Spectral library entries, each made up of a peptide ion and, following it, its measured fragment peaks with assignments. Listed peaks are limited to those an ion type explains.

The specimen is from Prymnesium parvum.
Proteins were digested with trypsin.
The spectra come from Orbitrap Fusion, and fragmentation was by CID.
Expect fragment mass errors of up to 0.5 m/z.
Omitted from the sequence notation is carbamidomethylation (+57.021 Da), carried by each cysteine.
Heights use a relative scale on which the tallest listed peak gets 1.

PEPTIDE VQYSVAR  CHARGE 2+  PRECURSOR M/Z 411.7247
175.24|0.02 y1
211.27|0.17 b2-NH3
228.24|0.52 b2
246.25|0.03 y2
345.27|0.02 y3
353.26|0.03 y6-H2O^2+
362.45|0.11 y6^2+
391.36|0.08 b3
392.30|0.02 b3 M+1
402.81|0.03 precursor-H2O^2+
432.30|0.14 y4
433.32|0.04 y4 M+1
478.26|0.01 b4
595.41|1.00 y5
596.28|0.49 y5 M+1
706.38|0.02 y6-NH3
707.35|0.01 y6-NH3 M+1
723.40|0.02 y6
724.42|0.01 y6 M+1
Est. probability: 0.99

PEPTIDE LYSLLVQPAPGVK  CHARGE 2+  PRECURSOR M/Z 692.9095
346.11|0.07 b3-H2O
400.30|0.61 y4
459.27|0.12 b4-H2O
471.22|0.11 y5
477.26|0.07 b4
568.34|1.00 y6
572.41|0.14 b5-H2O
590.37|0.27 b5
671.34|0.28 b6-H2O
679.41|0.59 y7-NH3
684.38|0.35 precursor-H2O^2+
684.87|0.50 precursor-NH3^2+
795.49|0.41 y8
799.53|0.11 b7-H2O
800.44|0.29 b7-NH3
817.48|0.20 b7
908.60|0.08 y9
985.58|0.13 b9
Est. probability: 0.99